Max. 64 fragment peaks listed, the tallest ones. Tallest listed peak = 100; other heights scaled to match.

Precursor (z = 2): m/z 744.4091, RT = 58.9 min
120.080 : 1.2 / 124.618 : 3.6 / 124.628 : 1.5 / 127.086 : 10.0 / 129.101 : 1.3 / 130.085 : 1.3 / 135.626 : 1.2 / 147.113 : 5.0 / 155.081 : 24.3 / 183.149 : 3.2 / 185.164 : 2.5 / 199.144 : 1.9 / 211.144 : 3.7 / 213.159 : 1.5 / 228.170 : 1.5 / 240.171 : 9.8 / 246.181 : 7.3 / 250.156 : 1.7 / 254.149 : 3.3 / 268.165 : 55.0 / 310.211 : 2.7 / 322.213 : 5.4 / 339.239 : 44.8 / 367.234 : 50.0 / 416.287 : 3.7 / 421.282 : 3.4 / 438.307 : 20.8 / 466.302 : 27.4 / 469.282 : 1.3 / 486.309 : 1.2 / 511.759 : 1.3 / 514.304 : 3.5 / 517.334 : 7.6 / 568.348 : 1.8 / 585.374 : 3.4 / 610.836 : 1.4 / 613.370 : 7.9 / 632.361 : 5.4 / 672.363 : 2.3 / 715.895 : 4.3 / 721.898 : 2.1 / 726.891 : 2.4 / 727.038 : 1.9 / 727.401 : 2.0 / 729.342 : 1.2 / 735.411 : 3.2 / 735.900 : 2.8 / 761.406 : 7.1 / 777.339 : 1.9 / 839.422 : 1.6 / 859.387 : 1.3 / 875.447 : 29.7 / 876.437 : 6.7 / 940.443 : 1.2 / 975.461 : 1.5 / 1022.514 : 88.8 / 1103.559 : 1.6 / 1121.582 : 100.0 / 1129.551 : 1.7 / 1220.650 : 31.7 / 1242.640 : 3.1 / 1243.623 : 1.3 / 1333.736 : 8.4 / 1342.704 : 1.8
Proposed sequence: GPLVVFNEDTGIVK (0.99)
Modified residues: none
Chemical formula: C68H110N16O21
Monoisotopic mass: 1486.8031 Da
Explained intensity: 91%
Cleavages seen: 13 of 13
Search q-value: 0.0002
Precursor neutral mass: 1486.804 Da
Ion assignments:
120.080 : 1.2 immonium F / 124.618 : 3.6 unknown / 124.628 : 1.5 unknown / 127.086 : 10.0 a2 / 129.101 : 1.3 y1-18 / 130.085 : 1.3 y1-17 / 135.626 : 1.2 unknown / 147.113 : 5.0 y1 / 155.081 : 24.3 b2 / 183.149 : 3.2 int. PL-28 / 185.164 : 2.5 int. LV-28 / 199.144 : 1.9 int. VV / 211.144 : 3.7 int. PL / 213.159 : 1.5 int. LV / 228.170 : 1.5 y2-18 / 240.171 : 9.8 a3 / 246.181 : 7.3 y2 / 250.156 : 1.7 b3-18 / 254.149 : 3.3 unknown / 268.165 : 55.0 b3 / 310.211 : 2.7 int. PLV / 322.213 : 5.4 unknown / 339.239 : 44.8 a4 / 367.234 : 50.0 b4 / 416.287 : 3.7 y4 / 421.282 : 3.4 unknown / 438.307 : 20.8 a5 / 466.302 : 27.4 b5 / 469.282 : 1.3 unknown / 486.309 : 1.2 unknown / 511.759 : 1.3 y9(2+) / 514.304 : 3.5 unknown / 517.334 : 7.6 y5 / 568.348 : 1.8 unknown / 585.374 : 3.4 a6 / 610.836 : 1.4 unknown / 613.370 : 7.9 b6 / 632.361 : 5.4 y6 / 672.363 : 2.3 unknown / 715.895 : 4.3 y13(2+) / 721.898 : 2.1 unknown / 726.891 : 2.4 unknown / 727.038 : 1.9 unknown / 727.401 : 2.0 unknown / 729.342 : 1.2 unknown / 735.411 : 3.2 unknown / 735.900 : 2.8 parent-17(2+) / 761.406 : 7.1 y7 / 777.339 : 1.9 unknown / 839.422 : 1.6 b8-17 / 859.387 : 1.3 unknown / 875.447 : 29.7 y8 / 876.437 : 6.7 unknown / 940.443 : 1.2 unknown / 975.461 : 1.5 unknown / 1022.514 : 88.8 y9 / 1103.559 : 1.6 unknown / 1121.582 : 100.0 y10 / 1129.551 : 1.7 b11 / 1220.650 : 31.7 y11 / 1242.640 : 3.1 b12 / 1243.623 : 1.3 unknown / 1333.736 : 8.4 y12 / 1342.704 : 1.8 unknown

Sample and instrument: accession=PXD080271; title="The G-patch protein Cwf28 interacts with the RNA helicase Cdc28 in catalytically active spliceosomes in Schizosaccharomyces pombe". This sample is of Schizosaccharomyces pombe origin. Sample conditions: strain: h- cwf28-TAP::KanMX4; genotype: Cwf28 C-terminally TAP-tagged; material: tandem affinity purification eluate from cells; treatment: bait: Cwf28-TAP; medium: YE + 5S, 32 °C; extract: tandem affinity purification, tryptic digest. Proteolysis: trypsin. Acquisition details: instrument LTQ Orbitrap Elite, fragmentation HCD.